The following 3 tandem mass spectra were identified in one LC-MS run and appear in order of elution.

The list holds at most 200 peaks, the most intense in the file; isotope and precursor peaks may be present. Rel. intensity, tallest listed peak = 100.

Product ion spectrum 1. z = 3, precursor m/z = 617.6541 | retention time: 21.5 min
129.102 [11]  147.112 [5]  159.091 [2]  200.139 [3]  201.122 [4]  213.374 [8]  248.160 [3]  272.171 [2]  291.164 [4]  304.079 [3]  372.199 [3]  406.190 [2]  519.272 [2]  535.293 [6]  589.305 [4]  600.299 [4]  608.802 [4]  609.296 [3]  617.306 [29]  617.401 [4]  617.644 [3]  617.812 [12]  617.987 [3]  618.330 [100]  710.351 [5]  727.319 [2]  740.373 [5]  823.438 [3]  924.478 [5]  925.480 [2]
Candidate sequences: {"KGWPGNSTVTLTHSHTK": "90%"}
Assignments: y1+ 147.112, y2+ 248.160, y6+ 710.351, y7+ 823.438, y8+ 924.478, y14++ 740.373, b3+ 372.199, y1-H2O+ 129.102, b8-NH3++ 406.190, imm(W) 159.091, y8+ isotope 925.480

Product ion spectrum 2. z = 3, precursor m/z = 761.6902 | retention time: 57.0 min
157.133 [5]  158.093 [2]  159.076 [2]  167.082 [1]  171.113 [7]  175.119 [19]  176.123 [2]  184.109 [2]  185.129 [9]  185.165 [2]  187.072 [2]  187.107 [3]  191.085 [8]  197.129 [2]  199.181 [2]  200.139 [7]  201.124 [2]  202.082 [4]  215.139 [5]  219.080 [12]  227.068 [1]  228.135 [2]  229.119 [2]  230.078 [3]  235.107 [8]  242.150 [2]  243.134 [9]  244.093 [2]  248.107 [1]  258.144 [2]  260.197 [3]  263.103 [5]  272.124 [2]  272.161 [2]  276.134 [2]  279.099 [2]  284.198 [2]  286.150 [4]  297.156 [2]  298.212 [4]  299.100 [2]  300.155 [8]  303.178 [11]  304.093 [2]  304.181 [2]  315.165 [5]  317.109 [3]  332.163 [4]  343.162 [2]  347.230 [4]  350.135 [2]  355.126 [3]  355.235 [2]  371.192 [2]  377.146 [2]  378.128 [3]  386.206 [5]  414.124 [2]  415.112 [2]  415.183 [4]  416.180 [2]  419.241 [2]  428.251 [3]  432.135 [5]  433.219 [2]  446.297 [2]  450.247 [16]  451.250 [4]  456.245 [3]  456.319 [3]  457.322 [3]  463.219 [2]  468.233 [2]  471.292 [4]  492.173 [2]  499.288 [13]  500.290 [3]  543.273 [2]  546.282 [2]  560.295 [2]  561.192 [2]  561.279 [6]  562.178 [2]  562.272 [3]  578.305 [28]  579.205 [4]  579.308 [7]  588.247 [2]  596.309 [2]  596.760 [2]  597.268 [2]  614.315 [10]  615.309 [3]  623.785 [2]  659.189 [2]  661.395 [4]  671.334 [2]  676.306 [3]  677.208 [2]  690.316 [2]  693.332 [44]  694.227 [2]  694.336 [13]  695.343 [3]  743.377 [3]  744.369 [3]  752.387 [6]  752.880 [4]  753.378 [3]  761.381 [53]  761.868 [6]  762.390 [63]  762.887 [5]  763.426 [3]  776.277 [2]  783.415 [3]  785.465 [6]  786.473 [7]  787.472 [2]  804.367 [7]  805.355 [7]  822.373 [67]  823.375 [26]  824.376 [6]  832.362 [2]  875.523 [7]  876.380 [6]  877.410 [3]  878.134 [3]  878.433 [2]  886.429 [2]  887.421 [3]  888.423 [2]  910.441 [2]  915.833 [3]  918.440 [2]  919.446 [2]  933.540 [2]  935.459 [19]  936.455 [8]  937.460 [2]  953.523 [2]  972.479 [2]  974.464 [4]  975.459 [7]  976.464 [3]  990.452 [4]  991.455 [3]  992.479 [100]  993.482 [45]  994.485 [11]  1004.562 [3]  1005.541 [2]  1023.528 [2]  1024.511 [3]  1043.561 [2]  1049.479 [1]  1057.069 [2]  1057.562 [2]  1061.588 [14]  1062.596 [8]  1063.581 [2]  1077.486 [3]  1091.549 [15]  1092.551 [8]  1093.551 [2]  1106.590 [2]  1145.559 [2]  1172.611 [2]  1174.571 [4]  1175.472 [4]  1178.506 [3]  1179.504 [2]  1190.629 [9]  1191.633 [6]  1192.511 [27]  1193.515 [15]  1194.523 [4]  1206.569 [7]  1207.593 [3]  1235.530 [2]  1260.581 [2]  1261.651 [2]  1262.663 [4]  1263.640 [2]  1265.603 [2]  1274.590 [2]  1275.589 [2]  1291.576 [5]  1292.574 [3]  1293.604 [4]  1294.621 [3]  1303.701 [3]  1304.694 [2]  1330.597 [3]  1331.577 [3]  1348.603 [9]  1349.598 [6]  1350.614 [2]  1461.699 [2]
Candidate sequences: {"AKDAIDFDNSDVGLEDQFQR": "99%"}
Assignments: y1+ 175.119, y2+ 303.178, y3+ 450.247, y4+ 578.305, y5+ 693.332, y6+ 822.373, y7+ 935.459, y7++ 468.233, y8+ 992.479, y9+ 1091.549, y9++ 546.282, y10+ 1206.569, y11+ 1293.604, b2+ 200.139, b3+ 315.165, b4+ 386.206, b5+ 499.288, b6+ 614.315, b9+ 990.452, b10+ 1077.486, b11+ 1192.511, b11++ 596.760, b12+ 1291.576, b13+ 1348.603, b14+ 1461.699, y1-NH3+ 158.093, y2-NH3+ 286.150, y3-NH3+ 433.219, y4-H2O+ 560.295, y4-NH3+ 561.279, y5-NH3+ 676.306, y6-H2O+ 804.367, y6-NH3+ 805.355, y7-NH3+ 918.440, y8-H2O+ 974.464, y8-NH3+ 975.459, b3-H2O+ 297.156, b6-H2O+ 596.309, b7-H2O+ 743.377, b11-NH3++ 588.247, b13-H2O+ 1330.597, b13-NH3+ 1331.577, a5+ 471.292, int(AI-CO) 157.133, int(DA-CO) 159.076, int(GL) 171.113, int(AI) 185.129, int(DA) 187.072, int(ID-CO) 201.124, int(NS) 202.082, int(LE-CO) 215.139, int(ID) 229.119, int(DN) 230.078, int(DF-CO) 235.107, int(LE) 243.134, int(DQ) 244.093, int(DF) 263.103, int(DVG) 272.124, int(QF) 276.134, int(DNS-H2O) 299.100, int(DAI) 300.155, int(DNS) 317.109, int(FDN) 377.146, int(DFD) 378.128, int(DAID) 415.183, int(NSDV) 416.180, int(KDAI) 428.251, int(DNSD) 432.135, int(DFDN) 492.173, y1+ isotope 176.123, y2+ isotope 304.181, y3+ isotope 451.250, b5+ isotope 500.290, y4+ isotope 579.308, y5+ isotope 694.336, y5+ 2nd isotope 695.343, y6+ isotope 823.375, y6+ 2nd isotope 824.376, y7-NH3+ isotope 919.446, y7+ isotope 936.455, y7+ 2nd isotope 937.460, y8-NH3+ isotope 976.464, b9+ isotope 991.455, y8+ isotope 993.482, y8+ 2nd isotope 994.485, y9+ isotope 1092.551, y9+ 2nd isotope 1093.551, b11+ isotope 1193.515, b11+ 2nd isotope 1194.523, b12+ isotope 1292.574, b13+ isotope 1349.598
Further peaks fit a co-eluting peptide: SMLEGELTSQVSLK (2+, m/z 761.40): b2+ 219.080, y2+ 260.197, b3+ 332.163, y3+ 347.230, y4+ 446.297, y8+ 875.523, y9+ 1004.562, y10+ 1061.588, y11+ 1190.629

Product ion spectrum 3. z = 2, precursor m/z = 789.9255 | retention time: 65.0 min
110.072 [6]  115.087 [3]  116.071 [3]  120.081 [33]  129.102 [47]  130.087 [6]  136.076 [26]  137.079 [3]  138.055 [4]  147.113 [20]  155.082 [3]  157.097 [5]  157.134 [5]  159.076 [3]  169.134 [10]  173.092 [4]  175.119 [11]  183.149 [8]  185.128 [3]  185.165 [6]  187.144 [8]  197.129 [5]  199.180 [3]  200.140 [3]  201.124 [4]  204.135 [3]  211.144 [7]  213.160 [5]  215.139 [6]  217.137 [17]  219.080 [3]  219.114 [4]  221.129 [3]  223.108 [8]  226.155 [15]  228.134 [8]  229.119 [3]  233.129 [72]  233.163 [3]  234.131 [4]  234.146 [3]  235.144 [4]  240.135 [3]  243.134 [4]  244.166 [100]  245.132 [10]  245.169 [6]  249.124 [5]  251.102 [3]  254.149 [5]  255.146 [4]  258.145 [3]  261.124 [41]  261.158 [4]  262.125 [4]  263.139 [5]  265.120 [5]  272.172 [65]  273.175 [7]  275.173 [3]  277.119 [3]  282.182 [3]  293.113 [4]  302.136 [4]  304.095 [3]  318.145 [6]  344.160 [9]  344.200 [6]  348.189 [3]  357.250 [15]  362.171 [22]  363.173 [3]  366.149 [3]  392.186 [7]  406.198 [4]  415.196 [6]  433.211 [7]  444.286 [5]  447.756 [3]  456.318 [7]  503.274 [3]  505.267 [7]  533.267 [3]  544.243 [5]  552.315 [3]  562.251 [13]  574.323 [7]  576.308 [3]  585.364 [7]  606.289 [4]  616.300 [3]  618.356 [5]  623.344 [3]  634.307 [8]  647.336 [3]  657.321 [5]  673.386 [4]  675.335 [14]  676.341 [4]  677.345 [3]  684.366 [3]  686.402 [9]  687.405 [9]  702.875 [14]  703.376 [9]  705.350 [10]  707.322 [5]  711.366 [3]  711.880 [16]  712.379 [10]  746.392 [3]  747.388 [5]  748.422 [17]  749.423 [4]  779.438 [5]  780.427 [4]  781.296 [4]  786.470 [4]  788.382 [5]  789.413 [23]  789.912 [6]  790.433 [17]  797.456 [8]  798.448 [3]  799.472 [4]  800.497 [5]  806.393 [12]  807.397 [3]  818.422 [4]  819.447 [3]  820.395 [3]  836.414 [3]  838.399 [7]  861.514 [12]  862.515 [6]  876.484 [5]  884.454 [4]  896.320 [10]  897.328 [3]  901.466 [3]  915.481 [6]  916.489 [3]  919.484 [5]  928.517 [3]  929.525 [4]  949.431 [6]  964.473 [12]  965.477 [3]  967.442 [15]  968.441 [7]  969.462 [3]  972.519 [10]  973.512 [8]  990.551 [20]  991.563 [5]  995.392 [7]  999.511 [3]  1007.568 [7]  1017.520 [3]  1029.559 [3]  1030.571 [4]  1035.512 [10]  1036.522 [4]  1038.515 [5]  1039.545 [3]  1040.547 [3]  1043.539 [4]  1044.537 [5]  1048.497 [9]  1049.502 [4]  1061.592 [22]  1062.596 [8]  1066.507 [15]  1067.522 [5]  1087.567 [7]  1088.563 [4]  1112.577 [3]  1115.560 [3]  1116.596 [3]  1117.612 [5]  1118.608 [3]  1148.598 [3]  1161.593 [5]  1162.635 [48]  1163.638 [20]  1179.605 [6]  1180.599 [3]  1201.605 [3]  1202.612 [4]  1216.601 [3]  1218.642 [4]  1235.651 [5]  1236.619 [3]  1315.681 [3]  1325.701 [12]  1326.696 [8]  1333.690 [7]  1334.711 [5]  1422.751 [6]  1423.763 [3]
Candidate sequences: {"GVPYTAELYEVIPK": "99%"}
Assignments: y1+ 147.113, y2+ 244.166, y3+ 357.250, y4+ 456.318, y5+ 585.364, y6+ 748.422, y7+ 861.514, y8+ 990.551, y9+ 1061.592, y10+ 1162.635, y11+ 1325.701, y12+ 1422.751, y12++ 711.880, b2+ 157.097, b3+ 254.149, y1-NH3+ 130.087, y12-H2O++ 702.875, a2+ 129.102, a3+ 226.155, int(TAE) 302.136, int(PYT-H2O) 344.160, int(PYT) 362.171, int(ELY) 406.198, int(PYTA) 433.211, int(LYEV) 505.267, int(PYTAE) 562.251, int(PYTAEL) 675.335, imm(Y) 136.076, imm(Y) isotope 137.079, y2+ isotope 245.169, int(PYT) isotope 363.173, int(PYTAEL) isotope 676.341, int(PYTAEL) 2nd isotope 677.345, y12-H2O++ isotope 703.376, y12++ isotope 712.379, y6+ isotope 749.423, y7+ isotope 862.515, y8+ isotope 991.563, y9+ isotope 1062.596, y10+ isotope 1163.638, y11+ isotope 1326.696, y12+ isotope 1423.763

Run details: Taxon: Maribacter sp. MAR_2009_72. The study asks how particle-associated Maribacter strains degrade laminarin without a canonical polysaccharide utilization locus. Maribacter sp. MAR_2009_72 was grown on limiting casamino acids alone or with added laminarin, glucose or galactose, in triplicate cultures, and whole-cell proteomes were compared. The sample: strain: MAR_2009_72 (DSM 29384); material: cells; medium: HaHa_100V with 0.3 g/L casamino acids; treatment: galactose; dose: 2 g/L; time: harvest at OD600 0.25. Proteins were cut into peptides with trypsin. Instrument: Q Exactive HF (fragmentation by HCD).